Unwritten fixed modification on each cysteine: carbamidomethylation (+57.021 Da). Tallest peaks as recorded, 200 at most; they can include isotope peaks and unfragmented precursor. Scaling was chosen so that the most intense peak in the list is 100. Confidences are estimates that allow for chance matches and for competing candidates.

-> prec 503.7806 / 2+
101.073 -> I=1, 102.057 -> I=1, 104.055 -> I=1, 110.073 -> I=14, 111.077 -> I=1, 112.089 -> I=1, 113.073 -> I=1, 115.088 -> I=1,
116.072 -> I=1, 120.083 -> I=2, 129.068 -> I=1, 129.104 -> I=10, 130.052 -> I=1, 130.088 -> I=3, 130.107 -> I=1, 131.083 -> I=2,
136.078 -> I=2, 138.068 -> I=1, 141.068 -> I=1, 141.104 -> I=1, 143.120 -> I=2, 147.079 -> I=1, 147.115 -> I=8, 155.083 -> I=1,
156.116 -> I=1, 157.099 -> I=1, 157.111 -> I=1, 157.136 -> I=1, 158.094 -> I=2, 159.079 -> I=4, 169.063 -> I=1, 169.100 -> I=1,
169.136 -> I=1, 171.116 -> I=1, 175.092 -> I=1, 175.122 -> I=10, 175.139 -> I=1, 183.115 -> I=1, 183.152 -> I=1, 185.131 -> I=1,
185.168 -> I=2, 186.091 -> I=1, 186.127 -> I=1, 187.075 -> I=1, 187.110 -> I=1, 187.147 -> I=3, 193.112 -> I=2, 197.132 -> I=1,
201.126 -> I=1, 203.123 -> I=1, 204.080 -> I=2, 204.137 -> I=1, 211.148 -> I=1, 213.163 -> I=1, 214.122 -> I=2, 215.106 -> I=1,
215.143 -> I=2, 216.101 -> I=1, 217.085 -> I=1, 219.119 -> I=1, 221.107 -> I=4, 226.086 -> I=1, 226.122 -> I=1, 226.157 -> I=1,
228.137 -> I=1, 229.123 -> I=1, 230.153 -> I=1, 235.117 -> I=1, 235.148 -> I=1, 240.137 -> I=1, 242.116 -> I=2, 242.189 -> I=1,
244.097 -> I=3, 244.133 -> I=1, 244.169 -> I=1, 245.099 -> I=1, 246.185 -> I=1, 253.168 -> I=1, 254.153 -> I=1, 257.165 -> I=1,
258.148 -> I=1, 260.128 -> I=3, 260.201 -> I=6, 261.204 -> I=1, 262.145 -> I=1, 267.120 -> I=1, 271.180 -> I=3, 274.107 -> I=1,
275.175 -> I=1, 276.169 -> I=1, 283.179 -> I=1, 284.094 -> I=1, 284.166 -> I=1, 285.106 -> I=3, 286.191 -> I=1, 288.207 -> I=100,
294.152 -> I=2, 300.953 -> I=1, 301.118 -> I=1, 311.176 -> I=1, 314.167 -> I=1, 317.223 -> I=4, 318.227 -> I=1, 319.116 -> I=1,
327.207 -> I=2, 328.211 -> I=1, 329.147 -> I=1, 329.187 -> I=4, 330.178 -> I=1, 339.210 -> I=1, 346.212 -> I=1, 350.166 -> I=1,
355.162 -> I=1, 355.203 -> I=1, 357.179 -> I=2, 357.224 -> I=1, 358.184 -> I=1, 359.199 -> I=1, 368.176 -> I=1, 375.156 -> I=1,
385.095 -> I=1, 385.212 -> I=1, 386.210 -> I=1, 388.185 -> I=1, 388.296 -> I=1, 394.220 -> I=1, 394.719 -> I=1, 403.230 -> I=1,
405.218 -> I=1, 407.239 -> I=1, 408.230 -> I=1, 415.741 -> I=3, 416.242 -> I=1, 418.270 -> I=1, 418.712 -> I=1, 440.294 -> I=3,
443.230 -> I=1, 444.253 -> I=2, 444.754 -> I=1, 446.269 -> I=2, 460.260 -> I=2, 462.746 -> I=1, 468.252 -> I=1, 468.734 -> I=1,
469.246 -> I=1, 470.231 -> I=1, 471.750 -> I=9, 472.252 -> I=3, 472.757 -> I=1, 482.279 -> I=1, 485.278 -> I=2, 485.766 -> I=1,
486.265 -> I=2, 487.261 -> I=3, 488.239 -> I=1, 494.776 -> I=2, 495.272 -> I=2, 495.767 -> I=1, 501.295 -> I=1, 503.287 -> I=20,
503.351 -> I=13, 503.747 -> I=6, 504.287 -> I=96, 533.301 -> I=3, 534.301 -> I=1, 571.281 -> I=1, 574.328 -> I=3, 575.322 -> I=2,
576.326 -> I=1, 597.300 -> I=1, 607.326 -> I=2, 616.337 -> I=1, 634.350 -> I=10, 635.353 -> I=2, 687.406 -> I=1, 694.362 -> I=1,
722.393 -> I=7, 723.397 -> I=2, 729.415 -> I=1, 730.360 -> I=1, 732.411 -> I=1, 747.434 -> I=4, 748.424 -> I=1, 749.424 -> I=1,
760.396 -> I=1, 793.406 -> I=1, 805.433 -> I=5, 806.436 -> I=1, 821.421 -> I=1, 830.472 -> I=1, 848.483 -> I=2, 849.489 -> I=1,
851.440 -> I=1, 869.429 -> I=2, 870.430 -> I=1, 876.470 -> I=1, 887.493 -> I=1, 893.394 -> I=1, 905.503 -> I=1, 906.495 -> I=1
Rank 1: TGTLTSGELK (near certain, 99%)
PTMs: none; Precursor error: +12.3 ppm; Explained intensity: 16%; Backbone bonds with an ion: 8 of 9; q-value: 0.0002; Order taken from the database: G7-E8
Ion assignments:
y6 634.350
y1-H2O 129.104
y1 147.115
y2 260.201
b2 159.079
y7 747.434
y1-NH3 130.088
y5 533.301
b3 260.128
y8-H2O++ 415.741
y6 M+1 635.353
y8 848.483
b3-H2O 242.116
y9-H2O++ 444.253
a2 131.083
precursor-NH3++ 495.272
precursor-H2O++ 494.776
y4 446.269
y9 905.503
y2-H2O 242.189
b2-H2O 141.068
E immonium 102.057
b4-H2O 355.203
y8-H2O++ M+1 416.242
y5 M+1 534.301
y5-H2O++ 258.148
y1-H2O M+1 130.107
internal TSGE 375.156
y8 M+1 849.489
y9-H2O++ M+1 444.754
y6-H2O 616.337
internal LTSG 359.199
y9-H2O 887.493
y2 M+1 261.204
internal SGE 274.107
y8-H2O 830.472

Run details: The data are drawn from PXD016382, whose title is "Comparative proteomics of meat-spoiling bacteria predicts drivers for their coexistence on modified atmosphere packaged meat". Sample details: material: bacterial cells; medium: meat simulation medium; time: exponential growth phase. Digestion of the proteins employed trypsin. Measured on Q Exactive HF-X (HCD).